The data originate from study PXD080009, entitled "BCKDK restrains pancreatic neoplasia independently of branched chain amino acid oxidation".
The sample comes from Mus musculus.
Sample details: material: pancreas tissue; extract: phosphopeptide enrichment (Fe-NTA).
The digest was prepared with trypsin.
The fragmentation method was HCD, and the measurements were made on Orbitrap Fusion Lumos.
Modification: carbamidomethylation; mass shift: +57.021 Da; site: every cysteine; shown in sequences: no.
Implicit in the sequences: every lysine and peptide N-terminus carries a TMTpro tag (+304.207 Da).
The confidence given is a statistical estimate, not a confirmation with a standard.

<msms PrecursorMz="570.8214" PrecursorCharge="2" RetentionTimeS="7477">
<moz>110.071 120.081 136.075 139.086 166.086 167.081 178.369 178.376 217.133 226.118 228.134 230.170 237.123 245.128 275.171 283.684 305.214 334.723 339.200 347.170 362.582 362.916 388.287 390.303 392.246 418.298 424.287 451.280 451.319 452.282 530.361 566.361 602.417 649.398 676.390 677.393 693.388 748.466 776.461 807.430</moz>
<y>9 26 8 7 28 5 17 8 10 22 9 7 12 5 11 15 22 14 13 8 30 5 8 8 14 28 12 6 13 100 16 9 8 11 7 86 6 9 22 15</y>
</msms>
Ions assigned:
- immonium F, 120.081
- y1, 166.086
- int. PQ, 226.118
- int. QV, 228.134
- y2, 237.123
- tag ion, 305.214
- y3-H2O, 347.170
- a1, 424.287
- b1, 452.282
- a3, 649.398
- b3, 677.393
- a4, 748.466
- b4, 776.461
Proposed sequence: FPQVQAF [high]
Calculated mass: 1139.6300 Da
Precursor mass error: -1.5 ppm
Matched intensity: 55%
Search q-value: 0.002
Protein match: Selenoprotein F (Selenof, Q9ERR7)
Protein positions: 98-104
Organism: Mus musculus
Precursor neutral mass: 1139.628 Da
Peptide ends: one end was not made by the enzyme